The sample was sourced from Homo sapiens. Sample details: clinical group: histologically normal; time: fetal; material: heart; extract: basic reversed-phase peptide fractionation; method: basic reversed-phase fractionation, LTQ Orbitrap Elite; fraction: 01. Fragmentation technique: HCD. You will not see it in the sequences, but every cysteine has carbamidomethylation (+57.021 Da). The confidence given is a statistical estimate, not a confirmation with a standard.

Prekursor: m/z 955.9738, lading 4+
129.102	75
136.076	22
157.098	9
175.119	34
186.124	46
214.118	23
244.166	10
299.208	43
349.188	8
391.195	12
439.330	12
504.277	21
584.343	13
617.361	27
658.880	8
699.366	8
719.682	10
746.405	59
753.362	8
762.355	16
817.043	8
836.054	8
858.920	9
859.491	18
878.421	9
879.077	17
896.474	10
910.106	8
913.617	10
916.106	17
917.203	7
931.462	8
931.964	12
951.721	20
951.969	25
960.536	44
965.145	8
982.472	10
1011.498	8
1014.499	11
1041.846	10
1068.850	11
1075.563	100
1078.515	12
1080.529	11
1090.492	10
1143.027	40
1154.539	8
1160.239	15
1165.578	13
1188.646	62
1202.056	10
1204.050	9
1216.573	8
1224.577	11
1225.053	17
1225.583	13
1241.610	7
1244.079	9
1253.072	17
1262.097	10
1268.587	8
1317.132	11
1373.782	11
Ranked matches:
* VGGIKEDTEEHHLRDYFEEYGKIDTIEIITDR | 0.99
Calculated mass: 3819.8592 Da; Error: +1.8 ppm; Share of listed intensity explained: 76%; Cleavages seen: 19 of 31; Organism: Homo sapiens; Observed mass: 3819.866 Da; Order not shown by the fragments: V1-G2, K5-E6, T8-D15, Y16-E18, T30-D31
Assigned peaks:
* 129.102 = a2
* 136.076 = imm. Y
* 157.098 = b2
* 175.119 = y1
* 186.124 = a3
* 214.118 = b3
* 299.208 = int. GIK
* 349.188 = int. YGK
* 391.195 = y3
* 504.277 = y4
* 584.343 = b6
* 617.361 = y5
* 658.880 = y11^2+
* 699.366 = b7
* 746.405 = y6
* 762.355 = b19^3+
* 858.920 = b15^2+
* 859.491 = y7
* 878.421 = b22^3+
* 916.106 = b23^3+
* 931.462 = b16-18^2+
* 931.964 = b16-18^2+ 13C
* 951.721 = prec-17^4+
* 951.969 = prec-17^4+ 13C
* 960.536 = y8
* 1068.850 = b27^3+
* 1075.563 = y9
* 1078.515 = b18^2+
* 1143.027 = b19^2+
* 1165.578 = y28^3+
* 1188.646 = y10
* 1224.577 = b20^2+
* 1244.079 = b21-18^2+
* 1253.072 = b21^2+
* 1317.132 = b22^2+
* 1373.782 = y12